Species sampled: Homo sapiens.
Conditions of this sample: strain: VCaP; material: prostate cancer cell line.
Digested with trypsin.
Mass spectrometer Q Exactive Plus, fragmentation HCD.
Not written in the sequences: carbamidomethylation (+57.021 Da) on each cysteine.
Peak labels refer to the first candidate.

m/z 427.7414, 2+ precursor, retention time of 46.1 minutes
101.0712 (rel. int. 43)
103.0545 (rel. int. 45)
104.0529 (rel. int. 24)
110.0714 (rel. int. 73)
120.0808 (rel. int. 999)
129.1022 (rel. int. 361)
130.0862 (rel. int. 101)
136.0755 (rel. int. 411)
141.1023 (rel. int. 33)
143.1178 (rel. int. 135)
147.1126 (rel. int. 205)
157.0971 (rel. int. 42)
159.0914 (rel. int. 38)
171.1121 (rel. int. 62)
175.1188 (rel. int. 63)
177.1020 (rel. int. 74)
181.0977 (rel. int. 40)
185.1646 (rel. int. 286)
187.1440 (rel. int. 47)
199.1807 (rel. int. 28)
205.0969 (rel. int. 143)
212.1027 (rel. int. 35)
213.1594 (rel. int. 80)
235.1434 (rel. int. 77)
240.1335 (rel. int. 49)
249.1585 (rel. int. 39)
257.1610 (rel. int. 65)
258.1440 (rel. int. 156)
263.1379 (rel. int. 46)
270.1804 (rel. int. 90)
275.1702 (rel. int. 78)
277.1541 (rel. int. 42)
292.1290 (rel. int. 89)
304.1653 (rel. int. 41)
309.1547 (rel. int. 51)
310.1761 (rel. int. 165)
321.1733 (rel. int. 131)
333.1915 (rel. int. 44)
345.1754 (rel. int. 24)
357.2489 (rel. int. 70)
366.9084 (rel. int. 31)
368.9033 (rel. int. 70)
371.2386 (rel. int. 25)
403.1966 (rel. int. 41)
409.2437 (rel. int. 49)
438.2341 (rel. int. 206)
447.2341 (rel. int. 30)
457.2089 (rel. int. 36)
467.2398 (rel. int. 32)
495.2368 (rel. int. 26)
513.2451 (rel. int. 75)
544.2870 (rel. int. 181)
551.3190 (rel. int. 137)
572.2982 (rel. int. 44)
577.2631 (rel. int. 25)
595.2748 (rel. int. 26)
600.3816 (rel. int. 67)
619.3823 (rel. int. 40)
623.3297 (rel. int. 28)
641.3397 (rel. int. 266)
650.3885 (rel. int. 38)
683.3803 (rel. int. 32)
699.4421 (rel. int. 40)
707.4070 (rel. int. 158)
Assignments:
147.1126,y1+
275.1702,y2+
438.2341,y3+
551.3190,y4+
650.3885,y5+
707.4070,y6+
205.0969,b2+
304.1653,b3+
129.1022,y1-H2O+
130.0862,y1-NH3+
257.1610,y2-H2O+
258.1440,y2-NH3+
177.1020,a2+
157.0971,int GV
185.1646,int VI-CO
213.1594,int VI
249.1585,int IY-CO
270.1804,int GVI
277.1541,int IY
292.1290,int YQ
101.0712,immonium Q
120.0808,immonium F
136.0755,immonium Y
Call: FGVIYQK
Posterior probability: 0.99
PTMs: none
Elemental formula: C42H63N9O10
Monoisotopic mass: 853.4698 Da
Error: -1.8 ppm
Share of listed intensity explained: 61%
Backbone bonds with an ion: 6 of 6
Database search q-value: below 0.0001